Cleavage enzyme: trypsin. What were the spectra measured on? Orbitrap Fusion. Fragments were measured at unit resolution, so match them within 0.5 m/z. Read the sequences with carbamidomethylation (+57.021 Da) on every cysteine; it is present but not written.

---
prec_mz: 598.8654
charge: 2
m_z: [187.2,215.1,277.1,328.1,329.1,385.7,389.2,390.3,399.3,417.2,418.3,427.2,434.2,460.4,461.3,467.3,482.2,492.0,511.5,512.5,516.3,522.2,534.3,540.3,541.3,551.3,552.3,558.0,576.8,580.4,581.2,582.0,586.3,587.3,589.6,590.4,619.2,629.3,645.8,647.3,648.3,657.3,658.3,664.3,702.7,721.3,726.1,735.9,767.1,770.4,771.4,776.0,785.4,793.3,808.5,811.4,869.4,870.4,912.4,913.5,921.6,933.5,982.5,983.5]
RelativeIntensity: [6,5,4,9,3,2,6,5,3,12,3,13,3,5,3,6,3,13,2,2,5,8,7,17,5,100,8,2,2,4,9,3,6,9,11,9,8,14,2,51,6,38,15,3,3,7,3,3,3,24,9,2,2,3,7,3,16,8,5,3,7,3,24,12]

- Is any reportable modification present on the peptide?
  The answer is no.

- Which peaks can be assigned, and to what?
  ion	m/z
b2	215.1
b3	328.1
y7^2	385.7
a4	399.3
b4	427.2
y9^2	492.0
b5	540.3
b5 M+1	541.3
precursor-H2O^2	589.6
y6	657.3
y6 M+1	658.3
y7	770.4
y7 M+1	771.4
y8	869.4
y8 M+1	870.4
b9	921.6
y9	982.5
y9 M+1	983.5

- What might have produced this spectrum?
  TILVLPGVQEK - 99%

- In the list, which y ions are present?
  y6, y7, y8 and y9.